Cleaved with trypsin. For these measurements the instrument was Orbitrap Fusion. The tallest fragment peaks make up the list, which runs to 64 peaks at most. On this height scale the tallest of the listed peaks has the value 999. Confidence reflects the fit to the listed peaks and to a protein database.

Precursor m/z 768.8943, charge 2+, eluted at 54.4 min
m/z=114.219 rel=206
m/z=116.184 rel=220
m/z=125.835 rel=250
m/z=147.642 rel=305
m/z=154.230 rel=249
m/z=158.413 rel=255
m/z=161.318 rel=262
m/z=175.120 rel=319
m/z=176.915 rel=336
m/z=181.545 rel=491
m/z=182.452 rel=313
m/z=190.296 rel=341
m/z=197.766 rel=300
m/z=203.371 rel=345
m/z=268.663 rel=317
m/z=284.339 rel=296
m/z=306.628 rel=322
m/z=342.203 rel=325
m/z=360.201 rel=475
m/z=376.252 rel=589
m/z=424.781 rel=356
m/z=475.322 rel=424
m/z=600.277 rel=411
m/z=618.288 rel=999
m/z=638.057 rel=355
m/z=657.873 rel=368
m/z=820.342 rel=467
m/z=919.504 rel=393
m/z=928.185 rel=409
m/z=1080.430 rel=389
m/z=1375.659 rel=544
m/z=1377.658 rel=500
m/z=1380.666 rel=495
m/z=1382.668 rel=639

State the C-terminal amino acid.
R (arginine).

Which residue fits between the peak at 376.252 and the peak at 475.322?
Spacing 99.070 -> valine (V), residue mass 99.068.

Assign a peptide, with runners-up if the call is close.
{"[+304.2071]-AVIESDEEQGR": 0.99}

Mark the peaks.
175.12 y1 | 360.20 y3 | 618.29 y5 | 820.34 y7 | 376.25 b1 | 475.32 b2 | 919.50 b6 | 600.28 y5-H2O | 342.20 int VIE